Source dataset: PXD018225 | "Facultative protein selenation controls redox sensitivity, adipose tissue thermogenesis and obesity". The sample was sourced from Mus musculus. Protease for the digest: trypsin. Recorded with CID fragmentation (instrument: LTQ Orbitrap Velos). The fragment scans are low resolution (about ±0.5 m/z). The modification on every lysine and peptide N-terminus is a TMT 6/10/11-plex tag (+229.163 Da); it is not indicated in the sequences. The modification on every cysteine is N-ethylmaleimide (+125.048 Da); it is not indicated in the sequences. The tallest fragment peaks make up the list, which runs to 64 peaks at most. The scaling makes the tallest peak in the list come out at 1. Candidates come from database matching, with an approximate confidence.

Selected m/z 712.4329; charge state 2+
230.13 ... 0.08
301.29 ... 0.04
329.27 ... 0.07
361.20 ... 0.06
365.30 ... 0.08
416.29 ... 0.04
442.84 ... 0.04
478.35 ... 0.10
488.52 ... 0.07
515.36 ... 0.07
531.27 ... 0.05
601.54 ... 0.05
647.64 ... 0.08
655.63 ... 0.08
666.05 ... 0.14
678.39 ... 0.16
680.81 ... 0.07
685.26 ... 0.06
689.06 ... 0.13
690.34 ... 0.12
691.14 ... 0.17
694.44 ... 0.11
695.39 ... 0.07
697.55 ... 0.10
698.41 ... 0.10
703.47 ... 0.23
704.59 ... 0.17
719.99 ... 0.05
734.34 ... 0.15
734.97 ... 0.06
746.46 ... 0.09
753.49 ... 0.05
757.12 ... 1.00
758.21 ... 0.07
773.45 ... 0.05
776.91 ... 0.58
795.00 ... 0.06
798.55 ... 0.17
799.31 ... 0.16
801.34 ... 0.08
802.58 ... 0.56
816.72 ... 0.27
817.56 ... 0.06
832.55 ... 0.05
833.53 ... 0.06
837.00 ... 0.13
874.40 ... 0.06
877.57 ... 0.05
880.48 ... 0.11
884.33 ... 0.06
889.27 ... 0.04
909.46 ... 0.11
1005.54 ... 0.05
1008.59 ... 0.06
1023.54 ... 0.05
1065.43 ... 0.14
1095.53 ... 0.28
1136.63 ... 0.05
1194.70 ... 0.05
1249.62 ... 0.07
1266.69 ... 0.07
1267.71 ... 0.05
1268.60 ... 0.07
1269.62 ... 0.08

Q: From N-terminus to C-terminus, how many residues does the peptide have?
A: 10 residues.

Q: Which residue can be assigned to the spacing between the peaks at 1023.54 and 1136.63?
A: The two peaks differ by 113.09; this matches leucine or isoleucine (L/I), residue mass 113.08.

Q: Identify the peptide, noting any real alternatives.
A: VSVYPFTLIR
Probability correct: 99%

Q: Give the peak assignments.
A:
- y6, 746.46
- y7, 909.46
- y8, 1008.59
- y9, 1095.53
- b1, 329.27
- b2, 416.29
- b3, 515.36
- b4, 678.39
- b7, 1023.54
- b8, 1136.63
- b9, 1249.62
- b7-H2O, 1005.54
- a1, 301.29
- parent-H2O++, 703.47